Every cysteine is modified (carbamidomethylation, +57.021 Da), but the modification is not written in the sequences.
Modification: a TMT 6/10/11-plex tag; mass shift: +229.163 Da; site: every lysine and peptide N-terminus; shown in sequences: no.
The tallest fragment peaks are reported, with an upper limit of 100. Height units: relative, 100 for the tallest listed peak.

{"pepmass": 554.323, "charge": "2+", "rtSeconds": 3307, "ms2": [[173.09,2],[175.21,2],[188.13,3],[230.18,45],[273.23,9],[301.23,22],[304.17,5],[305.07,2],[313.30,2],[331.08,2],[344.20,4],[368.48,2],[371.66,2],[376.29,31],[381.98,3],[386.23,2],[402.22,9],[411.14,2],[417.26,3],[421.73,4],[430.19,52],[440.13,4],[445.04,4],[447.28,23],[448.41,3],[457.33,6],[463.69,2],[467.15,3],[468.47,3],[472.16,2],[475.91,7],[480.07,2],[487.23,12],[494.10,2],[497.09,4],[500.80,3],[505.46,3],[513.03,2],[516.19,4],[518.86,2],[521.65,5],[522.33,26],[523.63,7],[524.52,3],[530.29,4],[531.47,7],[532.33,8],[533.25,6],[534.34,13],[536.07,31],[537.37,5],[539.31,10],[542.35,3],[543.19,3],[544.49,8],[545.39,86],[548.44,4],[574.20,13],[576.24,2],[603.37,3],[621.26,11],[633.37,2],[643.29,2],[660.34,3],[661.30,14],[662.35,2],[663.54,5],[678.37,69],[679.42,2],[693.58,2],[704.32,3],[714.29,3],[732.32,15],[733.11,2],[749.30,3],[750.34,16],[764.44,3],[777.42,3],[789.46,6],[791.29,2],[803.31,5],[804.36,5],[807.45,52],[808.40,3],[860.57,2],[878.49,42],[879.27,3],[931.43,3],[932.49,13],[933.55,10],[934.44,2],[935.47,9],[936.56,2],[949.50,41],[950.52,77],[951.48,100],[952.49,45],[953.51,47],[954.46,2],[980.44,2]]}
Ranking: {"AEGSSAK": "high"}
Mods: only the fixed ones
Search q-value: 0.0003
Protein: Tetratricopeptide repeat protein 39B (Ttc39b, D3ZC96)
Protein positions: 58-64
Protein's organism: Rattus norvegicus
Labelled peaks: a1 273.23 | b1 301.23 | y1 376.29 | a2 402.22 | b2 430.19 | y2 447.28 | y2 13C 448.41 | b3 487.23 | y3 534.34 | p-18^2+ 545.39 | b4 574.20 | y4-18 603.37 | y4 621.26 | b5-18 643.29 | y5-18 660.34 | b5 661.30 | b5 13C 662.35 | y5 678.37 | y5 13C 679.42 | b6-18 714.29 | b6 732.32 | y6-18 789.46 | y6 807.45 | y6 13C 808.40

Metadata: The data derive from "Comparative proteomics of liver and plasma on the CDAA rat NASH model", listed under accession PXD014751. Source organism: Rattus norvegicus. enzyme=trypsin. The fragmentation method was CID, and the measurements were made on Orbitrap Fusion Lumos. Fragments were measured at unit resolution, so match them within 0.5 m/z.